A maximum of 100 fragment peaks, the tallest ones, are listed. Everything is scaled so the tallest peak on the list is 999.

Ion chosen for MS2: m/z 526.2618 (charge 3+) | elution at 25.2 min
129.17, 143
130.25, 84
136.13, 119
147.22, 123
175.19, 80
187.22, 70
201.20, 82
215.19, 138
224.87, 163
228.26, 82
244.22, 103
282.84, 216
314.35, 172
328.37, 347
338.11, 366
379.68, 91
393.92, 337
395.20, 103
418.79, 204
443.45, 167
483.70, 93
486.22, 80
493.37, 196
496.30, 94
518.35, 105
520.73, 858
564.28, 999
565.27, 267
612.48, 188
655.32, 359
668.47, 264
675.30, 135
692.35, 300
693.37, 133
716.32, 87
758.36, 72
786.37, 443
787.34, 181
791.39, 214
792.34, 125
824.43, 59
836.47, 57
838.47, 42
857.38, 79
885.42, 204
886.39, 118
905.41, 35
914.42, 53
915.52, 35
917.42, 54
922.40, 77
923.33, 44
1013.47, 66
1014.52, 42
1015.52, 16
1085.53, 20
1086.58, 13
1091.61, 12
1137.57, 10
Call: RHTPYMVQPEYR
Match confidence: almost certain
Monoisotopic mass: 1575.7616 Da
Mass error: +1.2 ppm
Explained intensity: 61%
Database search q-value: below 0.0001
Protein match: LIM domain-binding protein 2 (Ldb2, O55203)
Protein positions: 20-31
Stretches of unproven order: R1-T3, P9-E10
Assigned peaks:
564.28,y4
786.37,b6
338.11,y2
655.32,b5
328.37,b5^2+
393.92,b6^2+
692.35,y5
565.27,y4 13C
282.84,y4^2+
791.39,y6
885.42,b7
787.34,b6 13C
443.45,b7^2+
129.17,a1
675.30,y5-NH3
693.37,y5 13C
792.34,y6 13C
136.13,imm Y
886.39,b7 13C
395.20,b3
175.19,y1
922.40,y7
758.36,a6
1013.47,b8
923.33,y7 13C
1014.52,b8 13C
905.41,y7-NH3
1085.53,y8
1086.58,y8 13C

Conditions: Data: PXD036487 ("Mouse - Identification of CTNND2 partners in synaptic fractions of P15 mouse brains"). In terms of species, the sample is from Mus musculus. Conditions of this sample: strain: Swiss; material: brain synaptic membrane fraction; time: postnatal day 15. The digesting enzyme was trypsin. Spectra from Orbitrap Fusion, fragmentation method HCD. MS2 resolution: low (0.5 m/z tolerance).